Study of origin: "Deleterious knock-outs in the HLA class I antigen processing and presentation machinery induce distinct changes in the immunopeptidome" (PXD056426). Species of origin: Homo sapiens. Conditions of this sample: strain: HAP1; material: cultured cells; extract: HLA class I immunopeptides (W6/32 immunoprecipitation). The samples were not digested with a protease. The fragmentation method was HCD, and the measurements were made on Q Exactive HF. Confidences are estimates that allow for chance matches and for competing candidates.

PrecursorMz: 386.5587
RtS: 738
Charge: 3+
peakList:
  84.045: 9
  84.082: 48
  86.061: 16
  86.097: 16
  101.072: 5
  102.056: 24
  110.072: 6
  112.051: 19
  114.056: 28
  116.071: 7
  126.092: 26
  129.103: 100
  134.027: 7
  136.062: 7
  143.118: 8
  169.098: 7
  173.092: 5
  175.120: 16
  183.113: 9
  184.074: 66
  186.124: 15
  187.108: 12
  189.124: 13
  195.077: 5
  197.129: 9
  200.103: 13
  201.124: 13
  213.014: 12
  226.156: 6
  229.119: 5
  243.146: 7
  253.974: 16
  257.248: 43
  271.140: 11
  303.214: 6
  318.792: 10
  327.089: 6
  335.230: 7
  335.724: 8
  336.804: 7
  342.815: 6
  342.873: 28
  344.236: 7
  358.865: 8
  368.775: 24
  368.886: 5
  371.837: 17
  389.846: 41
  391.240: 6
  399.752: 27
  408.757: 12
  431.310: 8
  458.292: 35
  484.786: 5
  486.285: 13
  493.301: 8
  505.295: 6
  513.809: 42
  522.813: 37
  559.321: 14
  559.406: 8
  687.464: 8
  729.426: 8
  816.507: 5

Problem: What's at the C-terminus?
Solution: Arginine, symbol R.

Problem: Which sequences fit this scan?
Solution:
  (+42.01)-AEVEQKKKR	0.99

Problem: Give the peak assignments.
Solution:
84.045 immonium E-18
84.082 immonium K-17
86.061 a1
101.072 immonium Q
102.056 immonium E
114.056 b1
175.120 y1
303.214 y2
335.724 y5-17^2+
344.236 y5^2+
399.752 y6-18^2+
408.757 y6^2+
431.310 y3
458.292 y7^2+
513.809 y8-18^2+
522.813 y8^2+
559.406 y4
687.464 y5
816.507 y6

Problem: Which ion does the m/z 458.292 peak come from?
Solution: That's y7^2+ at m/z 458.292, in other words the last 7 residues (VEQKKKR), charge 2+.

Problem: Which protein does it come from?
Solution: Small ribosomal subunit protein uS19 (RPS15, P62841), residues 2 to 10.

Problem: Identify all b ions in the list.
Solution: b1.